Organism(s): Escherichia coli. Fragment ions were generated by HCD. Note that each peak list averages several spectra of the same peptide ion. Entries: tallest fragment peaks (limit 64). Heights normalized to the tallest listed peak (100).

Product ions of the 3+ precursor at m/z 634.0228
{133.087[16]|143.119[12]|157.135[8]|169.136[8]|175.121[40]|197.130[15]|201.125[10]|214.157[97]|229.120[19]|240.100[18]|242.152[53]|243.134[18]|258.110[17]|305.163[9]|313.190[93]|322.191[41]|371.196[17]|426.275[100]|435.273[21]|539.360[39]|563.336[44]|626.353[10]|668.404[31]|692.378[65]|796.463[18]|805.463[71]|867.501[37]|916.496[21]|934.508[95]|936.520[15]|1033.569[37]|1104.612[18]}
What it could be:
1. (cam)-ALALLEQAVEIEQLFR (0.99)
Modifications: carbamidomethylation on the N-terminus | Molecular formula: C86H142N22O26 | Calculated monoisotopic mass: 1899.0466 Da | Explained intensity: 93% | Source protein: Uncharacterized HTH-type transcriptional regulator YeiE (yeiE, P0ACR4) | Position in protein: 70-85 | Organism: Escherichia coli | Order not shown by the fragments: A1-L2
Fragment matches: [(175.121, "y1"), (201.125, "internal-VE-CO"), (214.157, "a2"), (229.120, "internal-VE"), (240.100, "internal-EQ-H2O"), (242.152, "b2"), (243.134, "internal-LE"), (258.110, "internal-EQ"), (305.163, "y2-NH3"), (313.190, "b3"), (322.191, "y2"), (371.196, "internal-LEQ"), (426.275, "b4"), (435.273, "y3"), (539.360, "b5"), (563.336, "y4"), (668.404, "b6"), (692.378, "y5"), (796.463, "b7"), (805.463, "y6"), (867.501, "b8"), (916.496, "y7-H2O"), (934.508, "y7"), (1033.569, "y8"), (1104.612, "y9")]